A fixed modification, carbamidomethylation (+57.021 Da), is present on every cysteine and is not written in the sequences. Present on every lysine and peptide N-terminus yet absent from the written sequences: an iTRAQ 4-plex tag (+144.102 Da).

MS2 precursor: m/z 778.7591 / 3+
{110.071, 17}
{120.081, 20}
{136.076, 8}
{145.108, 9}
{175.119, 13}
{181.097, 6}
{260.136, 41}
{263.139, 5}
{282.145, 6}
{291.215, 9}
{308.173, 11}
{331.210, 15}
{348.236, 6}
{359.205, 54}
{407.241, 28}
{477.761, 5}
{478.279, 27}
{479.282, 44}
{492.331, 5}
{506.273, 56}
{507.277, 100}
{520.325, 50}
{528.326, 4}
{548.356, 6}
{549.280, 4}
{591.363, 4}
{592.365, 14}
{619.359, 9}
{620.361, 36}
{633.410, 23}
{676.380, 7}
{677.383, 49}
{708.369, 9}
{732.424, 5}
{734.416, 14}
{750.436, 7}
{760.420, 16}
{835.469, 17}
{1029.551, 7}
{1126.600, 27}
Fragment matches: y1 at 175.119, y4 at 548.356, y6 at 734.416, y7 at 835.469, y9 at 1029.551, y10 at 1126.600, b1 at 308.173, b2 at 407.241, b3 at 520.325, b4 at 633.410, y8-H2O²⁺ at 477.761, y9-H2O²⁺ at 506.273, a3 at 492.331, imm(H) at 110.071, imm(F) at 120.081, imm(Y) at 136.076, cleaved tag at 145.108
Proposed peptide: YVIIPTTFEPGHTGEFLLR (confidence 99%)
Mods: only the fixed ones
Molecular formula: C108[13C]3H168N25[15N]O29
Monoisotopic mass: 2333.2542 Da
Mass error: +0.6 ppm
Matched intensity: 40%
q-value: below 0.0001
Protein: Calpain-5 (Capn5, O08688)
Protein positions: 468-486
Protein's organism: Mus musculus
Observed mass: 2333.255 Da
Order not shown by the fragments: P5-E9, G11-H12, G14-E15, F16-L18

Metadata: The sample comes from Mus musculus. Enzyme: trypsin. Data were collected on Q Exactive.